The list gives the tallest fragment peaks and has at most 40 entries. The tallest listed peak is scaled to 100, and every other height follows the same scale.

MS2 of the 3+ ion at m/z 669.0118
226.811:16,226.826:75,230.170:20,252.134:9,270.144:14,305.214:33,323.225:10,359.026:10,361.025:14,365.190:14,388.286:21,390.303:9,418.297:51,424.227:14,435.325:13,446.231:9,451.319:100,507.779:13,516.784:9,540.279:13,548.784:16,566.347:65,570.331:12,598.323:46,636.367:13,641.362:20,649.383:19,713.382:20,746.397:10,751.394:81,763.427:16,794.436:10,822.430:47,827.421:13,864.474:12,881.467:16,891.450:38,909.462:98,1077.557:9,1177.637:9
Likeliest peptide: (tmtpro)-IW(diox)DASPATNM(ox)DK(tmtpro)
Confidence: probable
Calculated monoisotopic mass: 2004.0119 Da
Explained intensity: 67%
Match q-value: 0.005
Order taken from the database: P6-A7
Matched peaks: 451.32 is y1; 566.35 is y2; 713.38 is y3; 827.42 is y4; 548.78 is y7++; 418.30 is b1; 636.37 is b2; 751.39 is b3; 822.43 is b4; 909.46 is b5; 1077.56 is b7; 649.38 is y3-CH4SO; 763.43 is y4-CH4SO; 864.47 is y5-CH4SO; 516.78 is y7-CH4SO++; 891.45 is b5-H2O; 390.30 is a1; 794.44 is a4; 881.47 is a5; 252.13 is int. PAT-H2O; 270.14 is int. PAT; 305.21 is whole tag

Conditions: Proteins were cut into peptides with trypsin. For these measurements the instrument was Orbitrap Fusion Lumos.